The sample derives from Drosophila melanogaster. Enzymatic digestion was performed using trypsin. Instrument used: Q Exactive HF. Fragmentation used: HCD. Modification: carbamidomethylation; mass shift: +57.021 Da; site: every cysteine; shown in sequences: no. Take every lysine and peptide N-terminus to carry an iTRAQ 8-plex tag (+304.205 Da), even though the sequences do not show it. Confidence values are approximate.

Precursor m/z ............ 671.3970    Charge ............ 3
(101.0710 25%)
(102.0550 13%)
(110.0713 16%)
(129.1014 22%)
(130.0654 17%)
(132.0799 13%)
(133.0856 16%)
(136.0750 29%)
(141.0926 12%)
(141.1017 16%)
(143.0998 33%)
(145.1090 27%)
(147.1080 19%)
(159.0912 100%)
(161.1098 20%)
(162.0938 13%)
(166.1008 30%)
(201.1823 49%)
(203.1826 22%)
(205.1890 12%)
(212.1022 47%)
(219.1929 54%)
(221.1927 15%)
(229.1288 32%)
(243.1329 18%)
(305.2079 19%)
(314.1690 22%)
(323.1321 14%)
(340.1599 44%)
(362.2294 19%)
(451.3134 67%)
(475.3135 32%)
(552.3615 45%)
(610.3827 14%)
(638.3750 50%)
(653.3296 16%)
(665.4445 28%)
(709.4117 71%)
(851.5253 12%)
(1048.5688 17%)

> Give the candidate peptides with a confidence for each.
GLYAPNQLWLTK
Estimated probability: 0.99

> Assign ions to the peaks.
y1 = 451.31 | y2 = 552.36 | y3 = 665.44 | y4 = 851.53 | b1 = 362.23 | b2 = 475.31 | b3 = 638.38 | b4 = 709.41 | b7 = 1048.57 | a3 = 610.38 | int PN = 212.10 | int PNQ = 340.16 | imm Q = 101.07 | imm Y = 136.08 | imm W = 159.09 | whole tag = 305.21